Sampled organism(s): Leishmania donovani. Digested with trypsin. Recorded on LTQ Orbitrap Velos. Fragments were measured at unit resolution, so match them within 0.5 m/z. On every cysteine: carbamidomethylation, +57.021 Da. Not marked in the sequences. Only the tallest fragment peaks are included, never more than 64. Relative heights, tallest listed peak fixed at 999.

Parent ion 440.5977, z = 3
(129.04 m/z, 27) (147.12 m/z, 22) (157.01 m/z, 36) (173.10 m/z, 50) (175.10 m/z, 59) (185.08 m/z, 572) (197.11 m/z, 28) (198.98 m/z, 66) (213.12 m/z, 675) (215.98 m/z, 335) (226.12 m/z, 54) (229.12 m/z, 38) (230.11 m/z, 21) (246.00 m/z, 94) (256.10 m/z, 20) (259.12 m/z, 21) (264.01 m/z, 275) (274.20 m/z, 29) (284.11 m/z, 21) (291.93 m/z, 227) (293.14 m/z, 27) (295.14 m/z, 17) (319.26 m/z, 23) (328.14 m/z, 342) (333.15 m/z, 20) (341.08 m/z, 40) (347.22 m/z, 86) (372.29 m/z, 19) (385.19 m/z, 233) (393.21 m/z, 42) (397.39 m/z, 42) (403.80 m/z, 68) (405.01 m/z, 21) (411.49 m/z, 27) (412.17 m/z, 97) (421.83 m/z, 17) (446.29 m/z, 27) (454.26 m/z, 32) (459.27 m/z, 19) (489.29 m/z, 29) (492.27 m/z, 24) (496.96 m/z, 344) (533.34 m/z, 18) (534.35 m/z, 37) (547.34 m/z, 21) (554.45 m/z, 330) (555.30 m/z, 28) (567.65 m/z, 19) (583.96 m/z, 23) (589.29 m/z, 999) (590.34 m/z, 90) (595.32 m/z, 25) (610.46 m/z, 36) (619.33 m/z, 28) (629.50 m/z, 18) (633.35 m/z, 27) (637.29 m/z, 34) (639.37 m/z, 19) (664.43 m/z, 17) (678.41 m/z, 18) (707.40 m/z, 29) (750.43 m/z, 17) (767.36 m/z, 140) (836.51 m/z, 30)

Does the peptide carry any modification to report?
No.

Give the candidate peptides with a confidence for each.
1. VLDPKPEGVPLR (0.99)

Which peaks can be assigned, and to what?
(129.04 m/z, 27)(?) (147.12 m/z, 22)(?) (157.01 m/z, 36)(?) (173.10 m/z, 50)(?) (175.10 m/z, 59)(y1) (185.08 m/z, 572)(a2) (197.11 m/z, 28)(?) (198.98 m/z, 66)(?) (213.12 m/z, 675)(b2) (215.98 m/z, 335)(?) (226.12 m/z, 54)(?) (229.12 m/z, 38)(?) (230.11 m/z, 21)(?) (246.00 m/z, 94)(?) (256.10 m/z, 20)(?) (259.12 m/z, 21)(?) (264.01 m/z, 275)(?) (274.20 m/z, 29)(?) (284.11 m/z, 21)(?) (291.93 m/z, 227)(?) (293.14 m/z, 27)(?) (295.14 m/z, 17)(?) (319.26 m/z, 23)(?) (328.14 m/z, 342)(b3) (333.15 m/z, 20)(?) (341.08 m/z, 40)(?) (347.22 m/z, 86)(?) (372.29 m/z, 19)(?) (385.19 m/z, 233)(y3) (393.21 m/z, 42)(?) (397.39 m/z, 42)(?) (403.80 m/z, 68)(?) (405.01 m/z, 21)(?) (411.49 m/z, 27)(?) (412.17 m/z, 97)(?) (421.83 m/z, 17)(?) (446.29 m/z, 27)(?) (454.26 m/z, 32)(?) (459.27 m/z, 19)(?) (489.29 m/z, 29)(?) (492.27 m/z, 24)(?) (496.96 m/z, 344)(y9++) (533.34 m/z, 18)(?) (534.35 m/z, 37)(?) (547.34 m/z, 21)(?) (554.45 m/z, 330)(y10++) (555.30 m/z, 28)(?) (567.65 m/z, 19)(?) (583.96 m/z, 23)(?) (589.29 m/z, 999)(?) (590.34 m/z, 90)(?) (595.32 m/z, 25)(?) (610.46 m/z, 36)(?) (619.33 m/z, 28)(?) (629.50 m/z, 18)(?) (633.35 m/z, 27)(b6-NH3) (637.29 m/z, 34)(?) (639.37 m/z, 19)(?) (664.43 m/z, 17)(?) (678.41 m/z, 18)(?) (707.40 m/z, 29)(?) (750.43 m/z, 17)(?) (767.36 m/z, 140)(y7) (836.51 m/z, 30)(b8)

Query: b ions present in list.
b2, b3 and b8.